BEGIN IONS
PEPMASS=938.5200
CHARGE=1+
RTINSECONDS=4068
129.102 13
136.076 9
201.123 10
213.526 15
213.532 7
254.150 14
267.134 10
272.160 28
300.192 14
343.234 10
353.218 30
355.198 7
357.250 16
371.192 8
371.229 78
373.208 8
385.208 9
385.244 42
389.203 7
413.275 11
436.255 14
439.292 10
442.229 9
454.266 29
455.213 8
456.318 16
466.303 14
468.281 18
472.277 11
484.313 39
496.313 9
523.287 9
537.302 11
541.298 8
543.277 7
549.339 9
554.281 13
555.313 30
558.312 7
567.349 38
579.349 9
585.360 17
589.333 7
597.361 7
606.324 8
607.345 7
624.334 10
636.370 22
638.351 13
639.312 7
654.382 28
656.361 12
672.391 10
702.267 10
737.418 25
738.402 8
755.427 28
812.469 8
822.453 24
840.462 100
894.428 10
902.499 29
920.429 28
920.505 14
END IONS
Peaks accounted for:
y2	267.13
y4	455.21
y5	554.28
y7	738.40
b2	201.12
b3	272.16
b4	385.24
b5	484.31
b6	585.36
b7	672.39
b5-H2O	466.30
b6-H2O	567.35
b7-H2O	654.38
b8-H2O	755.43
a4	357.25
a5	456.32
parent-H2O	920.51
internal SALV	371.23
internal VTST	389.20
ID: ISALVTSTF
Estimated confidence: confident
Also possible: none found
Chemical formula: C43H71N9O14 | Theoretical neutral mass: 937.5120 Da | Mass error: +0.7 ppm | Neutral mass: 937.513 Da

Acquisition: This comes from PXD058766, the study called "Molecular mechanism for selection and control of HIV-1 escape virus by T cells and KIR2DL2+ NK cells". The study's record names Homo sapiens and Human immunodeficiency virus 1. Sample conditions: strain: CD4.221-C*12:02; material: B lymphoblastoid cells; treatment: HIV-1 NL4-3 PolV472A infection; genotype: virus Pol V472A mutant; time: 3 days post infection; extract: HLA class I peptides (W6/32 immunoprecipitation); fraction: odd fraction pool. Which protease was used? None; the peptides were measured undigested. Data acquired on Q Exactive HF.